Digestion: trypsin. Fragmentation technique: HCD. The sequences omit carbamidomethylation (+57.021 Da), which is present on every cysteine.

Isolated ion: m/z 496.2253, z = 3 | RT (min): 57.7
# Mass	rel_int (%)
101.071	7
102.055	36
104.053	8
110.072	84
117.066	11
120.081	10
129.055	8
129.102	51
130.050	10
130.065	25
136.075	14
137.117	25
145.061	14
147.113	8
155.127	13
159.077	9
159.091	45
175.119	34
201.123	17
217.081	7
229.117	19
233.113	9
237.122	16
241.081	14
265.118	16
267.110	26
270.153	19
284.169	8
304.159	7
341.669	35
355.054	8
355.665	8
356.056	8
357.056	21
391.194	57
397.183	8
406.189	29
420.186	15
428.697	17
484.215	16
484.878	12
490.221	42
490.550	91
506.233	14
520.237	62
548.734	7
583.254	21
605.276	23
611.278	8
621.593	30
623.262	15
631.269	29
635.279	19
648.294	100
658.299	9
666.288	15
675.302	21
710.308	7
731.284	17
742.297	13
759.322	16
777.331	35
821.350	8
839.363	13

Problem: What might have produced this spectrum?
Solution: HEKEWEQESER
Confidence: 99%

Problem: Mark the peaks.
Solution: 101.071 is Imm-Q | 102.055 is Imm-E | 110.072 is Imm-H | 159.091 is Imm-W | 175.119 is y(1) | 217.081 is internal-ES | 267.110 is b(2) | 304.159 is y(2) | 355.665 is b(5)^2 | 391.194 is y(3) | 420.186 is b(6)^2 | 484.215 is b(7)^2 | 490.221 is precursor-H2O^3 | 490.550 is precursor-NH3^3 | 506.233 is b(4)-H2O | 520.237 is y(4) | 548.734 is b(8)^2 | 583.254 is b(9)-H2O^2 | 631.269 is y(5)-NH3 | 648.294 is y(5) | 666.288 is y(10)-H2O^2 | 675.302 is y(10)^2 | 759.322 is y(6)-H2O | 777.331 is y(6) | 821.350 is b(6)-H2O | 839.363 is b(6)

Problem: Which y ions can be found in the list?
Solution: y1, y2, y3, y4, y5, y6 and y10.

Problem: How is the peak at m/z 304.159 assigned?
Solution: At m/z 304.159 the ion is y(2), which denotes the last 2 residues (ER), charge 1+.

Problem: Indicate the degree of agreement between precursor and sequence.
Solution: With a calculated m/z of 496.2234, the error comes to +3.8 ppm.